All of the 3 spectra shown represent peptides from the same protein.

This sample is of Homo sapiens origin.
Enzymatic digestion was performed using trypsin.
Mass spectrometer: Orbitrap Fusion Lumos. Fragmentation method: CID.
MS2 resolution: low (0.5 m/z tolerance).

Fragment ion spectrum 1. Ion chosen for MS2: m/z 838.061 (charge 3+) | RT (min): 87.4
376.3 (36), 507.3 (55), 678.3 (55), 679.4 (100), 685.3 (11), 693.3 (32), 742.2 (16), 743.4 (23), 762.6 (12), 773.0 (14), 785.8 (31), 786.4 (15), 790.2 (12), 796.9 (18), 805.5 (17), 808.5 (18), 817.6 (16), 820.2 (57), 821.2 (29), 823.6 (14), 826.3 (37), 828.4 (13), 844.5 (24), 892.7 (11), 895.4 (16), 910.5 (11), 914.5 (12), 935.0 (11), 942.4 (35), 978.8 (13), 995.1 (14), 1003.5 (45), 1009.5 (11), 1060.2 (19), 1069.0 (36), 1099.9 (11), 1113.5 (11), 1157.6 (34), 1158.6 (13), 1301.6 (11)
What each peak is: 376.3 (y1 +K[TMT6plex]), 507.3 (y2 +M), 693.3 (y3 +W), 895.4 (y5 +SD), 1009.5 (y6 +N), 678.3 (y10(2+)), 742.2 (y11(2+) +Q), 785.8 (y12(2+) +S), 914.5 (y14(2+) +EQ), 978.8 (y15(2+) +E), 1099.9 (y17(2+) +LE), 685.3 (b6), 942.4 (b8 +EQ), 1157.6 (b10 +SQ), 1301.6 (b12 +GS), 910.5 (b17(2+)), 1003.5 (b18(2+) +W), 1069.0 (b19(2+) +M), 743.4 (b14-18(2+)), 1158.6 (b10 M+1)
Candidates:
- IAELEEEQSQGSTTNSDWMK[TMT6plex] [99%]

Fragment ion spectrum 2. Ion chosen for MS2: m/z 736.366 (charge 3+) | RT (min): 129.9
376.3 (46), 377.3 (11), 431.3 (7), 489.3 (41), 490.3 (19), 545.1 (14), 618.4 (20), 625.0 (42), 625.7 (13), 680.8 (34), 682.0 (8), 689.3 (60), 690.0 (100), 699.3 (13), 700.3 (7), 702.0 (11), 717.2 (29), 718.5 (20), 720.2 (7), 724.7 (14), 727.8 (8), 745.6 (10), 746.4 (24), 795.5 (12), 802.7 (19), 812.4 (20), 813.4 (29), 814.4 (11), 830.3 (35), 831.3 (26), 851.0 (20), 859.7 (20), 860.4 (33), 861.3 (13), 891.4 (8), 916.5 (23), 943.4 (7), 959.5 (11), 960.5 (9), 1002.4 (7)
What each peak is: 376.3 (y1 +K[TMT6plex]), 489.3 (y2 +L), 618.4 (y3 +E), 746.4 (y4 +Q), 431.3 (y5(2+) +D), 625.0 (y8(2+) +C[Carbamidomethyl]NL), 689.3 (y9(2+) +E), 802.7 (y11(2+) +LI), 717.2 (b6), 830.3 (b7 +I), 959.5 (b8 +E), 795.5 (b13(2+)), 916.5 (b15(2+) +EL), 699.3 (b6-18), 812.4 (b7-18), 813.4 (b7-17), 859.7 (y12(2+) or b14(2+)), 377.3 (y1 M+1), 814.4 (b7-17 M+1)
Candidates:
- SWDTNLIEC[Carbamidomethyl]NLDQELK[TMT6plex] [99%]

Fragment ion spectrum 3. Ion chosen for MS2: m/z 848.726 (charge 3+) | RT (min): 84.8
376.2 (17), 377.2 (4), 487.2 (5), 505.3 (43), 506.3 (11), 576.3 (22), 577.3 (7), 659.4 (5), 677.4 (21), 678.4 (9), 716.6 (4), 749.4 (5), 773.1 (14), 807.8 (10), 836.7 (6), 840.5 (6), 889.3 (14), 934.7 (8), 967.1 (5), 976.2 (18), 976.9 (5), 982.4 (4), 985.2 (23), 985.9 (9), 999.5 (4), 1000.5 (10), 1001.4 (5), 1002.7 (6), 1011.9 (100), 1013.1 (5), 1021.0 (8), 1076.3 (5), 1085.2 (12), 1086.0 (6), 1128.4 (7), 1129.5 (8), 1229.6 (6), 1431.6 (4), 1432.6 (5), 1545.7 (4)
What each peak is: 376.2 (y1 +K[TMT6plex]), 505.3 (y2 +E), 576.3 (y3 +A), 677.4 (y4 +T), 840.5 (y5 +Y), 1000.5 (y6 +C[Carbamidomethyl]), 1545.7 (y11), 749.4 (b7), 999.5 (b9 +SY), 1128.4 (b10 +E), 1229.6 (b11 +T), 1431.6 (b13 +SD), 716.6 (b13(2+)), 985.2 (b17(2+)), 1085.2 (b19(2+) +AE), 487.2 (y2-18), 659.4 (y4-18), 976.2 (b17-18(2+)), 773.1 (b14(2+) or y11(2+)), 377.2 (y1 M+1), 506.3 (y2 M+1), 577.3 (y3 M+1), 678.4 (y4 M+1), 1001.4 (y6 M+1)
Candidates:
- TPQASTYSYETSDLC[Carbamidomethyl]YTAEK[TMT6plex] [99%]

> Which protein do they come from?
Microtubule-associated protein 1B (MAP1B, P46821).